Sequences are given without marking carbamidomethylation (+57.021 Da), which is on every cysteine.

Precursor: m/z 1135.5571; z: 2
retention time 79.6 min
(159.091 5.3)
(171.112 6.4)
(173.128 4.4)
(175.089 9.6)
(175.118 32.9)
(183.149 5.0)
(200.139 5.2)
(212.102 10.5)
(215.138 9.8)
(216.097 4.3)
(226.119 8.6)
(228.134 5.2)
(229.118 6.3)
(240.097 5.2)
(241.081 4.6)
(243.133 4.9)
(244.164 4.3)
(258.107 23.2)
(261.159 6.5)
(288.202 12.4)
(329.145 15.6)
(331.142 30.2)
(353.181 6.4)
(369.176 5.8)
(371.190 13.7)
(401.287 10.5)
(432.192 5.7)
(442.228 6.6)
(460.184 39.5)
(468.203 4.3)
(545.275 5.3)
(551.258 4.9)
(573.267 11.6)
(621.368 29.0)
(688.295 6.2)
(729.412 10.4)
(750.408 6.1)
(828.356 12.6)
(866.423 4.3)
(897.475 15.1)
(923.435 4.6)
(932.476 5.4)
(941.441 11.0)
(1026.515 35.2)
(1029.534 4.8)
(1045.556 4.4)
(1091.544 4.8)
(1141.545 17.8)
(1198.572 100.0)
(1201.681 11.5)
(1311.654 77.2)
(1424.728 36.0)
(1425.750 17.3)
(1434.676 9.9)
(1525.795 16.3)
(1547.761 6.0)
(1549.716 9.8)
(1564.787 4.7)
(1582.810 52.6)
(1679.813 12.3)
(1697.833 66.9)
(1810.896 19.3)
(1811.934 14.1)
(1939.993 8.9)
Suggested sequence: MAQEIDGTILGDEFEGYILR
Match probability: 99%
Formula: C100H156N24O34S
Calculated mass: 2269.0936 Da
Share of listed intensity explained: 80%
Cleavages seen: 16 of 19
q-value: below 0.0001
Source protein: 40S ribosomal protein S6 (PHATR_18559, B5Y4X4)
Species: Phaeodactylum tricornutum
Observed mass: 2269.100 Da
Order taken from the database: M1-Q3, G16-Y17
What each peak is: 1198.572 [y10], 1311.654 [y11], 1697.833 [y15], 1582.810 [y14], 460.184 [b4], 1424.728 [y12], 1026.515 [y8], 175.118 [y1], 331.142 [b3], 621.368 [y5], 258.107 [int QE], 1810.896 [y16], 1141.545 [y9], 1525.795 [y13], 329.145 [int AQE], 897.475 [y7], 371.190 [int QEI], 828.356 [b8-H2O], 288.202 [y2], 1679.813 [y15-H2O], 573.267 [b5], 941.441 [b9-H2O], 401.287 [y3], 215.138 [int TI], 175.089 [a2], 442.228 [int AQEI], 353.181 [int QEI-H2O], 171.112 [int LG], 229.118 [int ID], 688.295 [b6], 750.408 [y6], 432.192 [a4], 545.275 [a5], 240.097 [int QE-H2O], 243.133 [int EI], 1564.787 [y14-H2O]

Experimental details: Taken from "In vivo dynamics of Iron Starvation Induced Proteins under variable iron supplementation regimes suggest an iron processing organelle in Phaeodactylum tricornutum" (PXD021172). The biological source of the sample is Phaeodactylum tricornutum. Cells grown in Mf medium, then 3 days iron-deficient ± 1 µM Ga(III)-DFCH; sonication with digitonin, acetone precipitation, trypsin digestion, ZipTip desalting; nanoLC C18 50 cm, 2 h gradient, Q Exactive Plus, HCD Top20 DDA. Sample details: material: cells. Protein cleavage by trypsin. Acquisition instrument: Q Exactive Plus.